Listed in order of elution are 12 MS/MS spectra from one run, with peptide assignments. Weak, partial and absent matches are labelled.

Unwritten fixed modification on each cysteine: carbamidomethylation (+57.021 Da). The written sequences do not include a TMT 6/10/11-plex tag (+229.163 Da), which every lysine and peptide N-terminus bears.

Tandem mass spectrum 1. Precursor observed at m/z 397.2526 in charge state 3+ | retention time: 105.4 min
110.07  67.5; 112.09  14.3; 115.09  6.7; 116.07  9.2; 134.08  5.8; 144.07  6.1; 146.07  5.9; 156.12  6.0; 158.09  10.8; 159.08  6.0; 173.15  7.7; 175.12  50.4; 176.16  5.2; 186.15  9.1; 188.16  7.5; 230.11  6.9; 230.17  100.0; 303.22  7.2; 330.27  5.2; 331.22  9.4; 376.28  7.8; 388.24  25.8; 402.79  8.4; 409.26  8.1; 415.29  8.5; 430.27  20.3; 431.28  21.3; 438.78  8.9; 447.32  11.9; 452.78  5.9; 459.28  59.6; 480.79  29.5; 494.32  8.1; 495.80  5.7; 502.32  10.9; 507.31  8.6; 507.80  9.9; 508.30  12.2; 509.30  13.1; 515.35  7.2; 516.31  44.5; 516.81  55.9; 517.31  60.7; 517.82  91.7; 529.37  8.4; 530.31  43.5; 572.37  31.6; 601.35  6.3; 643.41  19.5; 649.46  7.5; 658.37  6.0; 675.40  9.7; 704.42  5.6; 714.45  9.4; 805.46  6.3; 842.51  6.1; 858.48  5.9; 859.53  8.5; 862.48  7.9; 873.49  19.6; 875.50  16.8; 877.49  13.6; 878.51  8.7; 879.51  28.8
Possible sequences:
1. TGAAAGKR	0.99
Fragment assignments: y1+ (175.12) | y7+ (859.53) | y7++ (430.27) | b1+ (331.22) | b2+ (388.24) | b3+ (459.28) | b4+ (530.31) | b6+ (658.37) | y1-NH3+ (158.09) | y2-NH3+ (515.35) | y3-NH3+ (572.37) | y4-NH3+ (643.41) | y5-NH3+ (714.45) | y7-NH3+ (842.51) | a1+ (303.22) | a3+ (431.28) | a4+ (502.32) | Imm-R-NH3 (112.09) | whole tag (230.17)

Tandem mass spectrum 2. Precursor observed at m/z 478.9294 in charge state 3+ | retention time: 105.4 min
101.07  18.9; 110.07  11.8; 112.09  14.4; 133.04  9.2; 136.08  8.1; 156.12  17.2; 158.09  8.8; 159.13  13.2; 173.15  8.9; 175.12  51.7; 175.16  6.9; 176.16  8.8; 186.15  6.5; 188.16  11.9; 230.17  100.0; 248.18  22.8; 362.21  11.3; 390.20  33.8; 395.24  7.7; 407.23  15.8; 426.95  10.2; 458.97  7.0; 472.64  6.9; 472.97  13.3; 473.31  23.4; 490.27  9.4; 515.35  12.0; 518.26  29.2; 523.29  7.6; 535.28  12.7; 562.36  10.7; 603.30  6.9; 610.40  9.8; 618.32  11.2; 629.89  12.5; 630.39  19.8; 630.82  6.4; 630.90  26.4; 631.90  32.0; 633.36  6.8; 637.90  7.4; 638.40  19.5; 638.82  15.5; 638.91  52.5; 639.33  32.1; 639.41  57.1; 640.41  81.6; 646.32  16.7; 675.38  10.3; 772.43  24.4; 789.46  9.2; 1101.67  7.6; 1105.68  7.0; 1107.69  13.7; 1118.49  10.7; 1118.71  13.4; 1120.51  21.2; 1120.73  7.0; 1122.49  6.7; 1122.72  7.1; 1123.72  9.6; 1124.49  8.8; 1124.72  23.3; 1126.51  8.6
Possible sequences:
1. CQQPCKR	0.85
Fragment assignments: y1+ (175.12) | y4+ (789.46) | y4++ (395.24) | y6++ (523.29) | b1+ (390.20) | b2+ (518.26) | b3+ (646.32) | y1-NH3+ (158.09) | y2-NH3+ (515.35) | y3-NH3+ (675.38) | y4-NH3+ (772.43) | a1+ (362.21) | a2+ (490.27) | a3+ (618.32) | Imm-Q (101.07) | Imm-R-NH3 (112.09) | Imm-C(cam) (133.04) | whole tag (230.17)

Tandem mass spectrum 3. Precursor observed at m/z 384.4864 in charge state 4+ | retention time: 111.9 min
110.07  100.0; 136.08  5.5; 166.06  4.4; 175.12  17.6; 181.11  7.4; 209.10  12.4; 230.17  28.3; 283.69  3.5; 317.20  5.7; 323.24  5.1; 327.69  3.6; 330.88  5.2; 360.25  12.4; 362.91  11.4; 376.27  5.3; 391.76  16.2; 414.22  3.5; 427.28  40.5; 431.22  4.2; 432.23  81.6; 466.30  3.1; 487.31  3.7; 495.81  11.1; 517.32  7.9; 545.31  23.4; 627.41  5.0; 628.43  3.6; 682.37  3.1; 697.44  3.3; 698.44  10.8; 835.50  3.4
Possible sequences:
1. SDHLALHRK	0.60
2. SDLHALHRK	0.35
The order of two neighbouring residues is in doubt.
Fragment assignments (top candidate): y1+ (376.27) | y4++ (391.76) | y5++ (427.28) | b1+ (317.20) | b2+ (432.23) | b4+ (682.37) | b2-H2O+ (414.22) | Imm-H (110.07) | whole tag (230.17)

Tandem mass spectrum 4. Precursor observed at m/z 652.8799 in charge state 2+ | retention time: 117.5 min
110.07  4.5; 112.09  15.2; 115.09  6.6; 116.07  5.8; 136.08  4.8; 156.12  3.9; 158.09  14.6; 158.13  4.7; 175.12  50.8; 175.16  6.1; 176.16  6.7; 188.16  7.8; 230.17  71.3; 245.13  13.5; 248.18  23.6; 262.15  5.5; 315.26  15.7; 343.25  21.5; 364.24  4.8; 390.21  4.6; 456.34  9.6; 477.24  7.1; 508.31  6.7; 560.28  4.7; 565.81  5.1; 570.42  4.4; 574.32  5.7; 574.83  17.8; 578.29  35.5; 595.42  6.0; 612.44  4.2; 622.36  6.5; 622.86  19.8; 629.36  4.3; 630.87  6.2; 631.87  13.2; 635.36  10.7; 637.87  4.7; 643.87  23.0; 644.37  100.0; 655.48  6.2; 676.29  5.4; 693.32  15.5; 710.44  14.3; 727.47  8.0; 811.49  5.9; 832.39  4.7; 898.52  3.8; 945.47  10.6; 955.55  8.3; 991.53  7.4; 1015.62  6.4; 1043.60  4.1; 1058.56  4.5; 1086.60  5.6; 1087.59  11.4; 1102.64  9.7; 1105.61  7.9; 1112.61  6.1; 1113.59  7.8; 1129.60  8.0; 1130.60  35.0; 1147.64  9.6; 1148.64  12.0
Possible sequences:
1. ILRDTSGASR	0.99
Fragment assignments: y1+ (175.12) | y2+ (262.15) | y4+ (390.21) | y5+ (477.24) | y6+ (578.29) | y7+ (693.32) | b1+ (343.25) | b2+ (456.34) | b3+ (612.44) | b4+ (727.47) | b8+ (1043.60) | y1-NH3+ (158.09) | y2-NH3+ (245.13) | y6-H2O+ (560.28) | y7-NH3+ (676.29) | y8-NH3+ (832.39) | y9-NH3+ (945.47) | b3-NH3+ (595.42) | b4-NH3+ (710.44) | b5-NH3+ (811.49) | b6-NH3+ (898.52) | b7-NH3+ (955.55) | a1+ (315.26) | a8+ (1015.62) | precursor-H2O++ (643.87) | precursor-NH3++ (644.37) | Imm-R-NH3 (112.09) | whole tag (230.17)

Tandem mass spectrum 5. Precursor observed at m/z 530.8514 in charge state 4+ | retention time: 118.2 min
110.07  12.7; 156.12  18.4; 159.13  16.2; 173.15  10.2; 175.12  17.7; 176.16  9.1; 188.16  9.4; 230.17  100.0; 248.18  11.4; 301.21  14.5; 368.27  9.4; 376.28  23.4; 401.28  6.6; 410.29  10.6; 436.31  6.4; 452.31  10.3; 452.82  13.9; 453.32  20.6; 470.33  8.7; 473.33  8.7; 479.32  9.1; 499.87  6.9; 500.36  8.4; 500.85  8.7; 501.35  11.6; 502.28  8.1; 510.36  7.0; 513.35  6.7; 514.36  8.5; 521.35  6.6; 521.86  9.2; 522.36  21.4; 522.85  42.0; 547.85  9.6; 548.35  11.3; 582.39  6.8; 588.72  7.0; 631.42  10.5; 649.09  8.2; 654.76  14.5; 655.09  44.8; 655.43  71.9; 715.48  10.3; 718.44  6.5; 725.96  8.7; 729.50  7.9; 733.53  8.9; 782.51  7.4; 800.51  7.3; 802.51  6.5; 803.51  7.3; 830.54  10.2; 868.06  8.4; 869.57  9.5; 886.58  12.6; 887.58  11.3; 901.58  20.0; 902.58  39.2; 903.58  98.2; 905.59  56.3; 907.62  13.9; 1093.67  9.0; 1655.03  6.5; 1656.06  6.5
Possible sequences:
1. AVLKGVHSHKK	0.90
Fragment assignments: y1+ (376.28) | y2+ (733.53) | y4++ (479.32) | y5++ (547.85) | b1+ (301.21) | b3+ (513.35) | b7++ (582.39) | y10-H2O++ (901.58) | Imm-H (110.07) | whole tag (230.17) | y5++ isotope (548.35)

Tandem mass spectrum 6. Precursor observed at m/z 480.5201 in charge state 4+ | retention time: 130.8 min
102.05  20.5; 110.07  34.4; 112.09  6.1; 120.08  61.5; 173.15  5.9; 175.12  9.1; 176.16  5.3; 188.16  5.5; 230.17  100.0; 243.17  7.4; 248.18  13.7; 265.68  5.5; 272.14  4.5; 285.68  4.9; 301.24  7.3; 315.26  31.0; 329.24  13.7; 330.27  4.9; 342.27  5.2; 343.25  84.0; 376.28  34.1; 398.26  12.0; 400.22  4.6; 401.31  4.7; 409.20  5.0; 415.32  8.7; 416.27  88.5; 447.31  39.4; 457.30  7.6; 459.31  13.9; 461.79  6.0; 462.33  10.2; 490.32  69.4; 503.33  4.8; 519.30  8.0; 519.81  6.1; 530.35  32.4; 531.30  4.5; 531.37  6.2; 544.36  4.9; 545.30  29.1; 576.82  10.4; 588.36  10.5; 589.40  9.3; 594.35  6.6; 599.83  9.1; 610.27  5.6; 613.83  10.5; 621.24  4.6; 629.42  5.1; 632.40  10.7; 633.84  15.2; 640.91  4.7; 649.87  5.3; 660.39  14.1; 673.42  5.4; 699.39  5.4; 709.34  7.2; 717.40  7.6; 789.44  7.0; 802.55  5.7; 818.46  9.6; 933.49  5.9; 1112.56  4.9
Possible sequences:
1. IFVNDDRHVM[+15.9949]AK	0.99
Fragment assignments: y1+ (376.28) | y2+ (447.31) | y3+ (594.35) | b1+ (343.25) | b2+ (490.32) | b3+ (589.40) | b5+ (818.46) | b6+ (933.49) | b7++ (545.30) | b8++ (613.83) | y3-CH4SO+ (530.35) | y4-CH4SO+ (629.42) | a1+ (315.26) | DR internal (272.14) | DRH internal (409.20) | Imm-H (110.07) | Imm-R-NH3 (112.09) | Imm-F (120.08) | whole tag (230.17)

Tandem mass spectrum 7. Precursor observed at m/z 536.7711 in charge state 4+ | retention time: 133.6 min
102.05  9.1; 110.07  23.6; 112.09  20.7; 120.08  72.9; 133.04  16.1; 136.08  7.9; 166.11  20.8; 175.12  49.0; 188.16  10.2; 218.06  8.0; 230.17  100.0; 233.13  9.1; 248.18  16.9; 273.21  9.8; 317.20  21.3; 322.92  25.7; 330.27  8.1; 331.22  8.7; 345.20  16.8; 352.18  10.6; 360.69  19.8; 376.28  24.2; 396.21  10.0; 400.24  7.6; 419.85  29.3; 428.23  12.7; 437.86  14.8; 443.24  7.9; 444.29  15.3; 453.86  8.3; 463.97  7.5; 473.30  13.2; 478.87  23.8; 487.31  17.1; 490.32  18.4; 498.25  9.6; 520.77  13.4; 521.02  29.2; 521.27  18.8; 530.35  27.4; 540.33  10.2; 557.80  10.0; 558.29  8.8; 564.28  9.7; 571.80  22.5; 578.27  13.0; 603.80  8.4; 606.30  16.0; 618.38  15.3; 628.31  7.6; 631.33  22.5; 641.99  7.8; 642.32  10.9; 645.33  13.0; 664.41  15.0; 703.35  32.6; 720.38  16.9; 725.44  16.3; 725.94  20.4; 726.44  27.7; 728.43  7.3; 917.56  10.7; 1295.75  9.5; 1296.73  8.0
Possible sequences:
1. DM[+15.9949]IREVCGFAPYERR	0.99
Fragment assignments: y1+ (175.12) | y2+ (331.22) | y2++ (166.11) | y5+ (720.38) | y5++ (360.69) | y6++ (396.21) | y8++ (498.25) | y9++ (578.27) | b1+ (345.20) | b8++ (603.80) | y3-NH3+ (443.24) | y4-NH3+ (606.30) | y5-NH3+ (703.35) | y5-NH3++ (352.18) | b2-CH4SO+ (428.23) | a1+ (317.20) | precursor-CH4SO++++ (520.77) | Imm-E (102.05) | Imm-R-NH3 (112.09) | Imm-F (120.08) | Imm-C(cam) (133.04) | Imm-Y (136.08) | whole tag (230.17) | precursor-CH4SO++++ isotope (521.02) | precursor-CH4SO++++ 2nd isotope (521.27)

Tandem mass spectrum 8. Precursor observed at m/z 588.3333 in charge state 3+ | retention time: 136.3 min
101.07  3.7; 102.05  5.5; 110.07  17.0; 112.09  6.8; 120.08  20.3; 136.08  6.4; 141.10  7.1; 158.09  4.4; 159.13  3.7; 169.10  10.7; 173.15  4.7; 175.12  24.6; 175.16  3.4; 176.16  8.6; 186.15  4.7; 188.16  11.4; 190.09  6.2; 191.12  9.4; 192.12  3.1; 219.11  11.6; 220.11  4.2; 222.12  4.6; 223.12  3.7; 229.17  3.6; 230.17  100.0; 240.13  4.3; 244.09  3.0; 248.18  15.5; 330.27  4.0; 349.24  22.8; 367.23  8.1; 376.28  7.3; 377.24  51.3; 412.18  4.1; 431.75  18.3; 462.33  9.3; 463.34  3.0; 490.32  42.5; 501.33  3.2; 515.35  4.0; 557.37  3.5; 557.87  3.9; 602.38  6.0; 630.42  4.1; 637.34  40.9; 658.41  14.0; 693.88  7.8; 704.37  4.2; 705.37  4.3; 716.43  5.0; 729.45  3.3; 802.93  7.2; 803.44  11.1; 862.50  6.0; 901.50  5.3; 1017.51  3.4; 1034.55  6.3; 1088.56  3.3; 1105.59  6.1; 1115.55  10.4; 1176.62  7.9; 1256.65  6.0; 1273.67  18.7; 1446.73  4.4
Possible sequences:
1. FLPAAGDENSKR	0.99
Fragment assignments: y1+ (175.12) | y4++ (367.23) | y5+ (862.50) | y5++ (431.75) | y7+ (1034.55) | y8+ (1105.59) | y9+ (1176.62) | y10+ (1273.67) | y10++ (637.34) | y11++ (693.88) | b1+ (377.24) | b2+ (490.32) | b4+ (658.41) | b5+ (729.45) | b7+ (901.50) | y1-NH3+ (158.09) | y2-NH3+ (515.35) | y3-NH3+ (602.38) | y4-NH3+ (716.43) | y7-NH3+ (1017.51) | y8-NH3+ (1088.56) | y10-NH3+ (1256.65) | a1+ (349.24) | a2+ (462.33) | a4+ (630.42) | PA-CO internal (141.10) | PA internal (169.10) | PAA internal (240.13) | EN internal (244.09) | PAAGD internal (412.18) | Imm-E (102.05) | Imm-R-NH3 (112.09) | Imm-F (120.08) | whole tag (230.17)

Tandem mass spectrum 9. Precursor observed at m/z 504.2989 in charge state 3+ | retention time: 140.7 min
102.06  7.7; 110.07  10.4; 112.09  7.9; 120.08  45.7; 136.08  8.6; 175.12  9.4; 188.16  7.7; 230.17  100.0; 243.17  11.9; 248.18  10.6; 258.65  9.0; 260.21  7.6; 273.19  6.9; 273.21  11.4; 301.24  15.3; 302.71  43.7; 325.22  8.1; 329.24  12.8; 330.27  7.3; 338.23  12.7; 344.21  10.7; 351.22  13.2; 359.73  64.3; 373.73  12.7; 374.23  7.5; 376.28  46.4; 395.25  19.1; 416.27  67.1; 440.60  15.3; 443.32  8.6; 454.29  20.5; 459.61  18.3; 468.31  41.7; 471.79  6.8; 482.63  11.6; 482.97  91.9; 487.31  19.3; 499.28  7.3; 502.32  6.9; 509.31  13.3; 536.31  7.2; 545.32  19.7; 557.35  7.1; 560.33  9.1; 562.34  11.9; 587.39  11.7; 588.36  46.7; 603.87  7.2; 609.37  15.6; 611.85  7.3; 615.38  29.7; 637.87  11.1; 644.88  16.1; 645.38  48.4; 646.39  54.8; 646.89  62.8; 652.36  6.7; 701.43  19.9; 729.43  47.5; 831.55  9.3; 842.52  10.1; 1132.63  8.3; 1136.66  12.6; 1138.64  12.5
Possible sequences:
1. VRFNLM[+15.9949]EK	0.98
Fragment assignments: y1+ (376.28) | y3+ (652.36) | b1+ (329.24) | b2++ (243.17) | b4++ (373.73) | y2-H2O+ (487.31) | y3-CH4SO+ (588.36) | b2-NH3+ (468.31) | b3-NH3+ (615.38) | b4-NH3+ (729.43) | b5-NH3+ (842.52) | a1+ (301.24) | precursor-CH4SO+++ (482.97) | Imm-E (102.06) | Imm-R-NH3 (112.09) | Imm-F (120.08) | whole tag (230.17)

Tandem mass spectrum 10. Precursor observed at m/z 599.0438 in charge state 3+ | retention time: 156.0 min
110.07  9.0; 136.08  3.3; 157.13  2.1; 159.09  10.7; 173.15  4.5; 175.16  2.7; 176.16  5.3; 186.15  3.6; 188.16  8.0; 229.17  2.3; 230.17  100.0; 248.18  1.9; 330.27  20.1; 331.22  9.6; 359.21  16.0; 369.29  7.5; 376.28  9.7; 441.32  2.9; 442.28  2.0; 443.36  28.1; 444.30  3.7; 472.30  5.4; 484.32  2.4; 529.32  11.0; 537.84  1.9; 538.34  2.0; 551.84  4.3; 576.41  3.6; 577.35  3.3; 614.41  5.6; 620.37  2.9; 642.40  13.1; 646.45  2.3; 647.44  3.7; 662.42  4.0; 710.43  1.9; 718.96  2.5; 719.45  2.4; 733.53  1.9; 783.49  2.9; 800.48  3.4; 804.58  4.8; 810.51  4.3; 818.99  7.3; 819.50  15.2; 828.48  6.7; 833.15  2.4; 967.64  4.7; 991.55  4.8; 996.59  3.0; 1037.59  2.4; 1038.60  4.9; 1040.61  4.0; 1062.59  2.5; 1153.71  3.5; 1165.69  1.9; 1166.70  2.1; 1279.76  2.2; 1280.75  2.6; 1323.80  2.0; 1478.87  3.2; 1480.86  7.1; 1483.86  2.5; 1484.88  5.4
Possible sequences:
1. EIGLWYAKK	0.99
Fragment assignments: y1+ (376.28) | y2+ (733.53) | y3+ (804.58) | y4+ (967.64) | y4++ (484.32) | y5+ (1153.71) | y7++ (662.42) | y8++ (718.96) | b1+ (359.21) | b2+ (472.30) | b3+ (529.32) | b4+ (642.40) | b5+ (828.48) | b6+ (991.55) | b7+ (1062.59) | b8++ (710.43) | a1+ (331.22) | a2+ (444.30) | a4+ (614.41) | Imm-Y (136.08) | Imm-W (159.09) | whole tag (230.17)

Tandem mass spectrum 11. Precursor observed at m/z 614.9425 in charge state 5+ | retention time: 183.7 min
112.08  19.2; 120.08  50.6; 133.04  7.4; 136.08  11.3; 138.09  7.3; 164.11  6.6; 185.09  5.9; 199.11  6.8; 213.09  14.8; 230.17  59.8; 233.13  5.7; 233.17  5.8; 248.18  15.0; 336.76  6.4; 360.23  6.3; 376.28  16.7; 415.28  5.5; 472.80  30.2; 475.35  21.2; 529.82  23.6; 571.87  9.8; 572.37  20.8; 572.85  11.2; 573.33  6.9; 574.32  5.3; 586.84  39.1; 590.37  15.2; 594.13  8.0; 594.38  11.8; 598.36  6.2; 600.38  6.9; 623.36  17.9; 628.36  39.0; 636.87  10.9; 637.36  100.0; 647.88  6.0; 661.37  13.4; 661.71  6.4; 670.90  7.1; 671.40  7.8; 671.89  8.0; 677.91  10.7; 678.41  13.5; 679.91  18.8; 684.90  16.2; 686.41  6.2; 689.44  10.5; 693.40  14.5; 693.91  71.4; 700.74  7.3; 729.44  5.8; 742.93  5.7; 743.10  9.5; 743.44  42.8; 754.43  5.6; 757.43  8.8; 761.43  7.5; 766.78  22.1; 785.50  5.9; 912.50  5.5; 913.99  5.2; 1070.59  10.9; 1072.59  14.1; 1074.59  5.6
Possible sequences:
1. ANASICFAVPDPLMPDPSKQPK	0.90
Fragment assignments: y1+ (376.28) | y6++ (571.87) | y8++ (677.91) | y9++ (743.44) | y15+++ (693.40) | b4+ (573.33) | b5+ (686.41) | Imm-F (120.08) | Imm-C(cam) (133.04) | whole tag (230.17) | y8++ isotope (678.41)

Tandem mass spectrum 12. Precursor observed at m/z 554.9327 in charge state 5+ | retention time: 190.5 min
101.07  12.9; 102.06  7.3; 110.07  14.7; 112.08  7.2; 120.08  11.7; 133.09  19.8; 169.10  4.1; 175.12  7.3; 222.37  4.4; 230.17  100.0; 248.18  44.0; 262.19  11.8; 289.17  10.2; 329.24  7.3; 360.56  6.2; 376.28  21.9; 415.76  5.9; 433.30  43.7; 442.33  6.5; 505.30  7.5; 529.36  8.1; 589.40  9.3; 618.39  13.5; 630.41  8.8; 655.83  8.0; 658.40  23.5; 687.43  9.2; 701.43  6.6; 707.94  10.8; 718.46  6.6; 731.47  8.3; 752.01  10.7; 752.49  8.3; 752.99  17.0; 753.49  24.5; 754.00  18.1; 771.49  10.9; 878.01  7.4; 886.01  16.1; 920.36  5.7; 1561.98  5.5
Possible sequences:
1. VISELNGKNIEDVIAQGVGK	0.90
Fragment assignments: y1+ (376.28) | y2+ (433.30) | y4+ (589.40) | b1+ (329.24) | b2+ (442.33) | b3+ (529.36) | b4+ (658.40) | b5+ (771.49) | b12++ (886.01) | b5-H2O+ (753.49) | a4+ (630.41) | Imm-Q (101.07) | Imm-E (102.06) | whole tag (230.17)

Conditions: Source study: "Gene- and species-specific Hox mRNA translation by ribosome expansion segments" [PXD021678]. Organism of origin: Mus musculus. Recorded for this sample: strain: C3H/10T1/2; material: cell lysate; extract: 4xS1m aptamer RNA pulldown, RNase A eluate. Protease: trypsin. Tandem mass spectra were obtained on LTQ Orbitrap Elite by means of HCD fragmentation.